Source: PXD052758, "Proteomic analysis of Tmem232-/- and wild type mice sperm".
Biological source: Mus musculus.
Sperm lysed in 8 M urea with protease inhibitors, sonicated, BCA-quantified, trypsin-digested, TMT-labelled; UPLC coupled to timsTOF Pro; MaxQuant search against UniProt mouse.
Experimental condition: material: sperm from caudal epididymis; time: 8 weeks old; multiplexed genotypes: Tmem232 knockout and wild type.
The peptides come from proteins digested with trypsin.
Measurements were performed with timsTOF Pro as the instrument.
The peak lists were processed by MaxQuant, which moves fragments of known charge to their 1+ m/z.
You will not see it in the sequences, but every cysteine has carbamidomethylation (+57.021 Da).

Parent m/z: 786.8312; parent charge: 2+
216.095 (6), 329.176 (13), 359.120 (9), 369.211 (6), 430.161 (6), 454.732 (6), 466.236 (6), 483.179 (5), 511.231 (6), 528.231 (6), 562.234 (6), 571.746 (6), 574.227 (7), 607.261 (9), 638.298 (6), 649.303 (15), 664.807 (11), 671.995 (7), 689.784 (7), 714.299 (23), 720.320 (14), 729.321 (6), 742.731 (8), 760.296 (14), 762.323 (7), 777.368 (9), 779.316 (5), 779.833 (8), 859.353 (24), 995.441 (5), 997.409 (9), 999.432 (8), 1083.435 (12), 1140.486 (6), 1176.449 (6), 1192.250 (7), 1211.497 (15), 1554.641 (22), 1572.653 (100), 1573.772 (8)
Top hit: HGSYEN(deam)AVHSGALDD
Certainty: 0.95
Formula: C65H93N19O27
Calculated monoisotopic mass: 1571.6488 Da
Explained intensity: 53%
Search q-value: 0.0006
Fragment assignments: 216.095 internal-SGA | 562.234 b11-NH3(2+) | 574.227 b5 | 689.784 y13(2+) | 714.299 y7 | 720.320 b14(2+) | 760.296 b7 | 859.353 b8 | 999.432 y10 | 1083.435 b10 | 1140.486 b11 | 1211.497 b12 | 1572.653 parent